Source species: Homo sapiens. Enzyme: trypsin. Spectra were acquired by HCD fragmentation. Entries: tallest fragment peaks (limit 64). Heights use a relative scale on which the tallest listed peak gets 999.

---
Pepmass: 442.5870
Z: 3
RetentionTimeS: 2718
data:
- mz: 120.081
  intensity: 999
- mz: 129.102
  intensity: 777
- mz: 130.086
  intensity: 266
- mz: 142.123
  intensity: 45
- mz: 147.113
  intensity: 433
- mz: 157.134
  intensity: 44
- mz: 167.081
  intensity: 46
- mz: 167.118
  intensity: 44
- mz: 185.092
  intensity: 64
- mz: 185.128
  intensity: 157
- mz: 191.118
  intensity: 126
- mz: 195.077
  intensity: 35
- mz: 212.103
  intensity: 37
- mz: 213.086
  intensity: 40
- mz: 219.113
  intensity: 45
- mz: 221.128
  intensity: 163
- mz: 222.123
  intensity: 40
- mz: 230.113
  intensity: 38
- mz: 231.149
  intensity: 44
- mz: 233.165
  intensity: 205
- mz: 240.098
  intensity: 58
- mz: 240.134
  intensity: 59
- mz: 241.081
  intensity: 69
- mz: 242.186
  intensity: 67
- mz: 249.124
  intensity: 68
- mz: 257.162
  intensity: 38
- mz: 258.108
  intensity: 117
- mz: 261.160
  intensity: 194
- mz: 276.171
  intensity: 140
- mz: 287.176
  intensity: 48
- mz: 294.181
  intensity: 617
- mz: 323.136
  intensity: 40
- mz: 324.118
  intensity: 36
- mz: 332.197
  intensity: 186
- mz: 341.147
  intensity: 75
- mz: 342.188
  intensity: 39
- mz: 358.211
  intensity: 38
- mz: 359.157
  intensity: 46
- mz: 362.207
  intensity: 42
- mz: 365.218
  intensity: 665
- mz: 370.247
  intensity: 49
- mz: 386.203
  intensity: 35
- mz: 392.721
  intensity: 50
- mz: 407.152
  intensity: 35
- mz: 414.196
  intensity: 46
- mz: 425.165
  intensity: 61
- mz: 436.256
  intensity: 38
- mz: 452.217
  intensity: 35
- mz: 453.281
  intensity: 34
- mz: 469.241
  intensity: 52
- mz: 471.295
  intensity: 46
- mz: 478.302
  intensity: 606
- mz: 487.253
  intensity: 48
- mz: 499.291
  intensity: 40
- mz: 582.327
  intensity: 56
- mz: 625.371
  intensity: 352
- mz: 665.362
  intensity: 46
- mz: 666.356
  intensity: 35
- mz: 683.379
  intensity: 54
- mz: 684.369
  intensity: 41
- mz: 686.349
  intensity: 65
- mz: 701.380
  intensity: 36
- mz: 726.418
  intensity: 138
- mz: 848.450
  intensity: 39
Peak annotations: 147.113 = y1 +K, 294.181 = y2 +F, 365.218 = y3 +A, 478.302 = y4 +L, 625.371 = y5 +F, 726.418 = y6 +T, 242.186 = b2 +LK, 370.247 = b3 +Q, 499.291 = b4 +E, 701.380 = b6 +TT, 848.450 = b7 +F, 129.102 = y1-H2O, 130.086 = y1-NH3, 276.171 = y2-H2O, 582.327 = b5-H2O, 683.379 = b6-H2O, 342.188 = b6-H2O²⁺, 471.295 = a4, 157.134 = int. LA-CO, 185.128 = int. LA, 191.118 = int. AF-CO, 219.113 = int. AF, 221.128 = int. TF-CO, 230.113 = int. QE-CO, 233.165 = int. FL-CO, 240.098 = int. QE-H2O, 249.124 = int. TF, 257.162 = int. KQ, 258.108 = int. QE, 261.160 = int. FL, 332.197 = int. FLA, 341.147 = int. QET-H2O, 359.157 = int. QET, 362.207 = int. TFL, 386.203 = int. KQE, 487.253 = int. KQET, 120.081 = imm(F)
First choice: LKQETTFLAFK
Confidence: 0.99
Modifications: none | Molecular formula: C63H100N14O17 | Monoisotopic mass: 1324.7391 Da | Mass error: +0.1 ppm | Intensity explained: 85% | Protein: Integrator complex subunit 12 (INTS12, Q96CB8) | Protein positions: 253-263 | Order not shown by the fragments: L1-K2